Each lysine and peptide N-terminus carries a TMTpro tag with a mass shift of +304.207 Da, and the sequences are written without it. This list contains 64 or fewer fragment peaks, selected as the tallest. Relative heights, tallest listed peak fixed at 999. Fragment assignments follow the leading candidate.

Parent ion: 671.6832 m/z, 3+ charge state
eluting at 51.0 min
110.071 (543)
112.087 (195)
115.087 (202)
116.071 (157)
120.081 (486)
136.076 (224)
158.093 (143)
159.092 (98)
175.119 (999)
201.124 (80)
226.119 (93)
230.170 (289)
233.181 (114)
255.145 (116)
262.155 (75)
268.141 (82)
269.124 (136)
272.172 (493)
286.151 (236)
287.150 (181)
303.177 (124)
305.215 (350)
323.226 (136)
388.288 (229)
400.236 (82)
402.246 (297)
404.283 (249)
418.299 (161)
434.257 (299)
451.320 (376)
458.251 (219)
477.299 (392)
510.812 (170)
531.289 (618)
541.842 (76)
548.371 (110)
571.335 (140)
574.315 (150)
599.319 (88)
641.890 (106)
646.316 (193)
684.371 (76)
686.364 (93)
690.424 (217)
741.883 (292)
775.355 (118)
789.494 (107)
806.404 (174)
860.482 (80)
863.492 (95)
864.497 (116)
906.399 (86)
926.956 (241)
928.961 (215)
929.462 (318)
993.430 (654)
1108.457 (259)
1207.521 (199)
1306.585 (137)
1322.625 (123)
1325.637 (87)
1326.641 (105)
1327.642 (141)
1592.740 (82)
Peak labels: 175.12 y1+ | 993.43 y8+ | 531.29 y4+ | 120.08 immonium F | 305.22 cleaved tag | 402.25 y3+ | 741.88 b10++ | 1108.46 y9+ | 404.28 b1+ | 286.15 y2-NH3+ | 690.42 b3-NH3+ | 1207.52 y10+ | 112.09 immonium R-NH3 | 646.32 y5+ | 806.40 b11++ | 510.81 b6++ | 158.09 y1-NH3+ | 1306.59 y11+ | 303.18 y2+ | 775.36 y6+ | 789.49 b4-NH3+ | 906.40 y7+ | 1592.74 y13-NH3+ | 684.37 b9++
Proposed sequence: VFRVVDSMEDEVQR (confidence 99%)
Error: -2.2 ppm
Backbone bonds with an ion: 12 of 13
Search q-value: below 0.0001
Source protein: Phenylalanine--tRNA ligase alpha subunit (FARSA, Q9Y285)
Protein's organism: Homo sapiens

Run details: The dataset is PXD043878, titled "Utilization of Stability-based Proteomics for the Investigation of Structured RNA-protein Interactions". Species: Homo sapiens. Sample details: strain: LNCaP; material: nuclear lysate. Digestion: trypsin. Instrument: Orbitrap Exploris 480; fragmentation: HCD.